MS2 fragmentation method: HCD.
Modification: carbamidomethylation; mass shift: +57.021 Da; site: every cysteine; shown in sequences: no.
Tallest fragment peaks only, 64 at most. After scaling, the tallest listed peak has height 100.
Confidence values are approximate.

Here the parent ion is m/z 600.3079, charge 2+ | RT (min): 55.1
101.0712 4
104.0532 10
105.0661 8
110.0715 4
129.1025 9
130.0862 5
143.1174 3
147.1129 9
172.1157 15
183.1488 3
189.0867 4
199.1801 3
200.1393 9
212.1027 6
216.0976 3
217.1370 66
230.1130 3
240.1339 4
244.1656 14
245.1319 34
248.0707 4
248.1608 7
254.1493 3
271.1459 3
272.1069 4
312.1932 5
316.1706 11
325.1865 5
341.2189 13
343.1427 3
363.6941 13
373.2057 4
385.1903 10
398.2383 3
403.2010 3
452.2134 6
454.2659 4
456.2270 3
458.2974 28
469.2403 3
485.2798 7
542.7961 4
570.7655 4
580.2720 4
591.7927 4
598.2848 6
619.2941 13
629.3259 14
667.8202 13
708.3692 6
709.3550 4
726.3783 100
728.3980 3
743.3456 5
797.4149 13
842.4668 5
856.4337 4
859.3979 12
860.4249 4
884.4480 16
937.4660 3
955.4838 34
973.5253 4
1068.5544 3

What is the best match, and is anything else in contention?
MLASAPPQEQK, 99%

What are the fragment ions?
  147.1129 y1+
  629.3259 y5+
  726.3783 y6+
  363.6941 y6++
  797.4149 y7+
  884.4480 y8+
  955.4838 y9+
  245.1319 b2+
  316.1706 b3+
  403.2010 b4+
  129.1025 y1-H2O+
  130.0862 y1-NH3+
  708.3692 y6-H2O+
  709.3550 y6-NH3+
  937.4660 y9-H2O+
  469.2403 y9-H2O++
  385.1903 b4-H2O+
  456.2270 b5-H2O+
  217.1370 a2+
  591.7927 precursor-NH3++
  212.1027 internal ASA-H2O
  230.1130 internal ASA
  452.2134 internal PPQE
  580.2720 internal PPQEQ
  101.0712 immonium Q
  104.0532 immonium M

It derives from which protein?
Polyadenylate-binding protein 1 (PABPC1, P11940), residues 549 to 559.

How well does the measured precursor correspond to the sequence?
Theory gives m/z 600.3081; the error is then -0.3 ppm.